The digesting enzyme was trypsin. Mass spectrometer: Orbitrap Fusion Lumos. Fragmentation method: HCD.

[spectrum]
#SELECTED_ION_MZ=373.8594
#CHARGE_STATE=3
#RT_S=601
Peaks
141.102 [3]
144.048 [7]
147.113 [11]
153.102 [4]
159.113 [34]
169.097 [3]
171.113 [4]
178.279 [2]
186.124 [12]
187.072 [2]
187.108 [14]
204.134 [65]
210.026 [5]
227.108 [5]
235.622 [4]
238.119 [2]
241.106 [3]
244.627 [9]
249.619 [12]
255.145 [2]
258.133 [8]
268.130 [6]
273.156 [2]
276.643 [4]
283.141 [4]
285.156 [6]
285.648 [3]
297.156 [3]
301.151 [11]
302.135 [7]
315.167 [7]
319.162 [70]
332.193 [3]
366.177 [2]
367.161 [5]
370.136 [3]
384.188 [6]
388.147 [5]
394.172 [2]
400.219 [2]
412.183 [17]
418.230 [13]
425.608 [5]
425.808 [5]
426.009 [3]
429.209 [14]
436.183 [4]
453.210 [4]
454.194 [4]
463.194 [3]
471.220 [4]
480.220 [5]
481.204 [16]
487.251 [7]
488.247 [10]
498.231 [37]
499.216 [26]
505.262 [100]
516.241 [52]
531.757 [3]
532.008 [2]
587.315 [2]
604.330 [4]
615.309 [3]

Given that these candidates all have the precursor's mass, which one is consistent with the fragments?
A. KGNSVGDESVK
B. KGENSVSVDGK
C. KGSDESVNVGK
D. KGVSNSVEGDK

Result: B, KGENSVSVDGK. b and y ion matches: 2 for A, 11 for B, 4 for C and 3 for D.

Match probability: 99%
Explained peaks: [(505.26, "y5"), (319.16, "y3"), (204.13, "y2"), (516.24, "b5"), (498.23, "b5-H2O"), (499.22, "b5-NH3"), (412.18, "b4-NH3"), (187.11, "y2-NH3"), (429.21, "b4"), (418.23, "y4"), (186.12, "b2"), (249.62, "b5-H2O^2+"), (147.11, "y1"), (301.15, "y3-H2O"), (488.25, "a5"), (302.14, "y3-NH3"), (487.25, "y5-H2O"), (315.17, "b3"), (388.15, "GENS internal"), (604.33, "y6"), (615.31, "b6"), (297.16, "b3-H2O"), (169.10, "b2-NH3"), (187.07, "GE internal"), (400.22, "y4-H2O"), (587.32, "a6")]